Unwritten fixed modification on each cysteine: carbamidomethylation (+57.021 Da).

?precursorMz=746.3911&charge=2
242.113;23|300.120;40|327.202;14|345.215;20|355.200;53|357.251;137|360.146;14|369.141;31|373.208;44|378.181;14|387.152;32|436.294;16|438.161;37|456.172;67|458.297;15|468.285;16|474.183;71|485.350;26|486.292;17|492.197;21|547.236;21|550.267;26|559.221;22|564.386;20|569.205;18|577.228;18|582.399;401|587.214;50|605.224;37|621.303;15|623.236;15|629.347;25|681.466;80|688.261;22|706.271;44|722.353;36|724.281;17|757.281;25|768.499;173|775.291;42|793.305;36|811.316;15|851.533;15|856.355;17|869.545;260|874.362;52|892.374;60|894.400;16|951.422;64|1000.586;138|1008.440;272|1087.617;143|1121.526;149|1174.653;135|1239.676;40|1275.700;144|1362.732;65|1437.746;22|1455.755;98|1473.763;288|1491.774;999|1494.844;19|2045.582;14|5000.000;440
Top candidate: ESTSSMTSVPKPLK (99%)
Modifications: none
Molecular formula: C63H110N16O23S
Theoretical neutral mass: 1490.7650 Da
Error: +1.7 ppm
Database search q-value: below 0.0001
Order not shown by the fragments: P12-K14
Identified fragments: 1491.774 [precursor], 582.399 [y5], 869.545 [y8], 768.499 [y7], 1275.700 [y12], 1087.617 [y10], 1000.586 [y9], 357.251 [y3], 1174.653 [y11], 681.466 [y6], 474.183 [b5-18], 1362.732 [y13], 892.374 [b9-18], 706.271 [b7-18], 300.120 [b3-18], 605.224 [b6-18], 793.305 [b8-18], 387.152 [b4-18], 485.350 [y4], 629.347 [y12-18^2], 492.197 [b5], 724.281 [b7], 436.294 [int PKPL], 851.533 [y8-18], 623.236 [b6], 811.316 [b8]

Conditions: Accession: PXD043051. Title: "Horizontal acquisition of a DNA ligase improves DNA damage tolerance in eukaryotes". In terms of species, the sample is from Adineta vaga. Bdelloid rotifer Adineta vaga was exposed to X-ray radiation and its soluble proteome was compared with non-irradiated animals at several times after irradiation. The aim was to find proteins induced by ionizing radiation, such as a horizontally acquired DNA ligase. Sample details: material: whole animal soluble protein extract. The sample was digested using trypsin. Recorded on timsTOF Pro.